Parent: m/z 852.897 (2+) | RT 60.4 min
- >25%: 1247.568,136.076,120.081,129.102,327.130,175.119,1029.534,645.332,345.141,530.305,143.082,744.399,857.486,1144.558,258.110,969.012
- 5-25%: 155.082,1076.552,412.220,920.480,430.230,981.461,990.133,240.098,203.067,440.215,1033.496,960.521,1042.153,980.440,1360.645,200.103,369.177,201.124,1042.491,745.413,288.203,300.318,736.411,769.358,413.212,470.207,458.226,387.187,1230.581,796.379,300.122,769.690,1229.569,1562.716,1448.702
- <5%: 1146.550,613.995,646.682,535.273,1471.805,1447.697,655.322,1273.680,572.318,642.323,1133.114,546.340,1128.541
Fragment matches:
175.119: y1 +R
288.203: y2 +I
530.305: y4 +NQ
645.332: y5 +D
744.399: y6 +V
857.486: y7 +L
1029.534: y9 +GD
1144.558: y10 +D
1247.568: y11 +C
1360.645: y12 +I
1447.697: y13 +S
1562.716: y14 +D
143.082: b2 +AA
258.110: b3 +D
345.141: b4 +S
458.226: b5 +I
1229.569: y11-18
240.098: b3-18
327.130: b4-18
440.215: b5-18
430.230: a5
201.124: int SI
203.067: int DS
387.187: int ADSI
1230.581: y11-18+i
1448.702: y13+i
Likeliest peptide: AADSICDGDLVDNQIR (very strong, 99%)
Elemental formula: C68H113N21O28S
Calculated monoisotopic mass: 1703.7785 Da
Matched intensity: 55%
Cleavages seen: 12 of 15
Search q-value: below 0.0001
Source protein: Replication factor C subunit 1 (Rfc1, P35601)
Location: 895-910
Organism: Mus musculus
Neutral mass: 1703.779 Da
Residues the ladder does not order: G8-D9, N13-Q14

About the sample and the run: The sample analysed here came from Mus musculus. The sample: material: nuclear extract; extract: GFP-trap immunoprecipitate. Digested with trypsin. For these measurements the instrument was Q Exactive HF-X and fragmentation was done by HCD.